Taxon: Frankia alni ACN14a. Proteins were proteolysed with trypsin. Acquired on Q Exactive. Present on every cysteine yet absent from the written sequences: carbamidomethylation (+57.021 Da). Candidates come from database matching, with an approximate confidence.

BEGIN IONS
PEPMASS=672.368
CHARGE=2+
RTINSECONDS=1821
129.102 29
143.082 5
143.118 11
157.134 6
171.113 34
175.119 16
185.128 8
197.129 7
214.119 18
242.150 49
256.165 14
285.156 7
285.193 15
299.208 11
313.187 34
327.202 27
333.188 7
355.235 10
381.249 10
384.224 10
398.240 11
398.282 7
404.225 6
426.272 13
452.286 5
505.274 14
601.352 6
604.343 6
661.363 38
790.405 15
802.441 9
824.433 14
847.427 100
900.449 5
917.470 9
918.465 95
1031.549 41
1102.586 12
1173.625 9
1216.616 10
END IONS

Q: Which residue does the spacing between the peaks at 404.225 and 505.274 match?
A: Measured gap 101.049 versus residue mass 101.048: a match to threonine (T).

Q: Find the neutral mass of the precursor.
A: 1342.721 Da, calculated as (m/z − 1.00728) × 2.

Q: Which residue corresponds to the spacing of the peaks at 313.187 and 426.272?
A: The residue matching the gap of 113.085 is leucine or isoleucine (L/I), residue mass 113.084.

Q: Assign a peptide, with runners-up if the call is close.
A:
1. VAAALAGEGVTAGTR (confident, 99%)

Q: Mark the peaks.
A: {"int AA": 143.082, "a2": 143.118, "int AL-CO": 157.134, "b2": 171.113, "y1": 175.119, "int AL": 185.128, "int AAA": 214.119, "b3": 242.150, "int AAL": 256.165, "a4": 285.193, "b4": 313.187, "int AAAL": 327.202, "y3": 333.188, "y4": 404.225, "b5": 426.272, "y5": 505.274, "y6": 604.343, "y7": 661.363, "y8": 790.405, "y9": 847.427, "y10-H2O": 900.449, "y10": 918.465, "y11": 1031.549, "y12": 1102.586, "y13": 1173.625}